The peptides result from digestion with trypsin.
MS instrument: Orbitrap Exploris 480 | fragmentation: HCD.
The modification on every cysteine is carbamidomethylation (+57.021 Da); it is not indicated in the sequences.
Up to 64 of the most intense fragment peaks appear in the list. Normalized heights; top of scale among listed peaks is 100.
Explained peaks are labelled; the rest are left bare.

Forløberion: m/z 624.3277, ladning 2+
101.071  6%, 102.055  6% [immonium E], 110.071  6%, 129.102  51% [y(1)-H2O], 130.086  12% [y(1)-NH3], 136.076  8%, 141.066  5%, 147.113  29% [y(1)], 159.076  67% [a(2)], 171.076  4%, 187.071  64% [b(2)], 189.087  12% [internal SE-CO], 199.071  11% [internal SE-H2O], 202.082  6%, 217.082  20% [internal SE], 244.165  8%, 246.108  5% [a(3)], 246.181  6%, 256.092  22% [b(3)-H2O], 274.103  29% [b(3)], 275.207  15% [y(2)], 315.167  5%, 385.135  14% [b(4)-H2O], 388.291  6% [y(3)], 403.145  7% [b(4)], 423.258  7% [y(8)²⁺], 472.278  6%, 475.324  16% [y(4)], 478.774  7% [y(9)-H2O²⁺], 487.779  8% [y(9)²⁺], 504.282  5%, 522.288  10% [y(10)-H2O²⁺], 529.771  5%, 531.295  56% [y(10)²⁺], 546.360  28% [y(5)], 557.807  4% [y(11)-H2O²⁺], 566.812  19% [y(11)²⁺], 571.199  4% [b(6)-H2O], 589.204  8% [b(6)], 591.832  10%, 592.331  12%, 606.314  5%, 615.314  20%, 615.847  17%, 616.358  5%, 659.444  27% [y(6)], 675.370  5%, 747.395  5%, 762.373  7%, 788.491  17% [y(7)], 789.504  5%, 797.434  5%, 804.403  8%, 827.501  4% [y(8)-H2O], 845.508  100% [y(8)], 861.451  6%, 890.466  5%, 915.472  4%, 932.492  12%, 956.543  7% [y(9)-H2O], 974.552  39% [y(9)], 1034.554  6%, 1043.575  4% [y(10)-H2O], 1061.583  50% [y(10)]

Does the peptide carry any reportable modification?
None to report.

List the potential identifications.
DASEGEIASLKK
Reliability: 99%
Could also be: none close

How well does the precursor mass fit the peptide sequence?
The calculated value is m/z 624.3275, and the resulting error is +0.3 ppm.